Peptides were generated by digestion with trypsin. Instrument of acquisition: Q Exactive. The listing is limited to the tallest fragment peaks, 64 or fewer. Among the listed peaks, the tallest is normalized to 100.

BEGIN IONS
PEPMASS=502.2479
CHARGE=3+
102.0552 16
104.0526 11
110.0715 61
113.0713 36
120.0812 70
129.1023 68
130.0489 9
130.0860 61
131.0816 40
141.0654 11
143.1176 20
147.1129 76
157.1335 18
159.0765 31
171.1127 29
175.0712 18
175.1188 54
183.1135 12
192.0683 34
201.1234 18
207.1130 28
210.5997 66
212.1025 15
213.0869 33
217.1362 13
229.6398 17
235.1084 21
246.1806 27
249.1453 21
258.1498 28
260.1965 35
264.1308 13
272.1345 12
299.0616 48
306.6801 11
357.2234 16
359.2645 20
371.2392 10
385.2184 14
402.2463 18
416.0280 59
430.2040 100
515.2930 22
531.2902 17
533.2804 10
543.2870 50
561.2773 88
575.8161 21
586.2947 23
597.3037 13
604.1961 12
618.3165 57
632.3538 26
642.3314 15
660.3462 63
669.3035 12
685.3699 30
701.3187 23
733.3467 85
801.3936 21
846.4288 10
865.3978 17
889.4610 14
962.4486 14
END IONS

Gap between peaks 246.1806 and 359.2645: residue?
They sit 113.0839 apart, and that matches leucine or isoleucine (L/I) (residue mass 113.0841).

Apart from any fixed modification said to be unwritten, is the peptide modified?
Yes, this peptide has oxidation on M10.

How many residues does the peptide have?
Length: 13 residues.

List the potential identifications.
#1 GTDRIPDDEM[Oxidation]LVK, probability 99%

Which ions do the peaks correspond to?
102.0552 → imm. E
104.0526 → imm. M
129.1023 → y1-H2O+
130.0860 → y1-NH3+
131.0816 → a2+
141.0654 → b2-H2O+
147.1129 → y1+
159.0765 → b2+
246.1806 → y2+
359.2645 → y3+
385.2184 → internal-DRI
430.2040 → b4+
515.2930 → a5+
543.2870 → b5+
618.3165 → y5-NH3+
733.3467 → y6-NH3+
801.3936 → y7-CH4SO+
865.3978 → y7+
962.4486 → y8+

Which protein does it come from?
Flagellar motor switch phosphatase FliY (fliY, P24073), residues 178 to 190.

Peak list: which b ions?
b2, b4 and b5.

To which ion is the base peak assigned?
m/z 430.2040 is due to b4+, that is, the first 4 residues (GTDR), charge 1+.

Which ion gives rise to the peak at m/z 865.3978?
The ion y7+ gives the peak at m/z 865.3978; it corresponds to the last 7 residues (DDEMLVK), charge 1+.